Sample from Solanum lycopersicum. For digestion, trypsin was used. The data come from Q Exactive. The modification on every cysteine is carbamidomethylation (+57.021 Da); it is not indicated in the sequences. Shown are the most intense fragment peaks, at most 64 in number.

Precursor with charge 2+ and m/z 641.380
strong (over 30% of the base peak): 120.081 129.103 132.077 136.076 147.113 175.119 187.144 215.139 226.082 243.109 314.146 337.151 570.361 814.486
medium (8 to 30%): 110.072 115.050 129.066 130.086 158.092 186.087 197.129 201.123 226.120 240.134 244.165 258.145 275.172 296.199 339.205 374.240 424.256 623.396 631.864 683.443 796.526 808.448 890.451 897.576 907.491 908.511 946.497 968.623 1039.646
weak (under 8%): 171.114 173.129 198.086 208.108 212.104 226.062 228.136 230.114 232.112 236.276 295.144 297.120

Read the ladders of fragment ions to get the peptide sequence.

Precursor neutral mass is 1280.745 Da (m/z 641.380, charge state 2+).

The y-ion series, read from the C-terminus, with a start of 19.018 (water plus a proton):
y1 147.113: +128.095 = K
y2 275.172: +128.059 = Q
y3 374.240: +99.068 = V
y5 570.361: +196.121 = a gap (could be P + V, in either order)
y6 683.443: +113.082 = L/I
y7 796.526: +113.083 = L/I
y8 897.576: +101.050 = T
y9 968.623: +71.047 = A
y10 1039.646: +71.023 = A
Last y ion to whole peptide (MH+): 242.11 = a gap (could be E + L/I, or N + Q, in either order)

For the b series, read from the N-terminus and start from a proton (1.007):
b2 243.109: +242.102 = a gap (could be N + Q, in either order)
b3 314.146: +71.037 = A
b? 908.511: +594.365 = a stretch that the mass alone does not identify
Step from the final b ion to the whole peptide (MH+ - H2O): 355.23 = a stretch that the mass alone does not identify

These singly charged ions give only part of the sequence: [gap 242.102]AATLL[gap 196.121]VQK. Leu and Ile weigh the same, so both are written L.

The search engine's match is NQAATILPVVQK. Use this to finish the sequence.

NQ weighs 242.102, for the gap of 242.102.
PV weighs 196.121, for the gap of 196.121.
Its calculated mass is 1280.745 Da, and the precursor gives 1280.745.

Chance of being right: 99%
Peak identities: y1-H2O 129.10, y1-NH3 130.09, y1 147.11, int. TI-CO 187.14, int. PV 197.13, int. TI 215.14, b2-NH3 226.08, int. VQ 228.14, b2 243.11, y2-NH3 258.15, y2 275.17, int. PVV 296.20, b3-NH3 297.12, b3 314.15, y3 374.24, int. PVVQ 424.26, y5 570.36, y6 683.44, y7 796.53, y8 897.58, b9 908.51, y9 968.62, y10 1039.65